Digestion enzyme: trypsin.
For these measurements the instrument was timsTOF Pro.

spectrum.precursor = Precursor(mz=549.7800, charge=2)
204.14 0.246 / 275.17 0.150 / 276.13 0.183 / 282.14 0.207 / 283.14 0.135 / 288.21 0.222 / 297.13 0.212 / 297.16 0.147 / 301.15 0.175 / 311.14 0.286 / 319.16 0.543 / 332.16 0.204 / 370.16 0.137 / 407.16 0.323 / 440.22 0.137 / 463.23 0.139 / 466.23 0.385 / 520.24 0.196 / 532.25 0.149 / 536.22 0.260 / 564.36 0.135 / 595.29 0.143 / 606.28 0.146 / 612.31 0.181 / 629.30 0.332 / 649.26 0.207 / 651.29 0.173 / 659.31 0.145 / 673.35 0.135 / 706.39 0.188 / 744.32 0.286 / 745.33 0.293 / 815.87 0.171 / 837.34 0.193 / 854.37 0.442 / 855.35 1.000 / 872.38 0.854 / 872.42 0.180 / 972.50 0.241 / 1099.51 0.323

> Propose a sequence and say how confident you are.
LLQDYFN[Deamidated]GK
Probability: 98%

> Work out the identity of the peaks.
872.38 → y7
319.16 → y3
854.37 → y7-H2O
629.30 → y5
407.16 → internal QDY
311.14 → internal YF
744.32 → y6
204.14 → y2
301.15 → y3-H2O

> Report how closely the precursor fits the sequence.
From the calculated m/z, 549.7769, an error of +5.6 ppm follows.

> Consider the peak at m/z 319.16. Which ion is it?
Peak at m/z 319.16, assigned y3: the last 3 residues (NGK), charge 1+.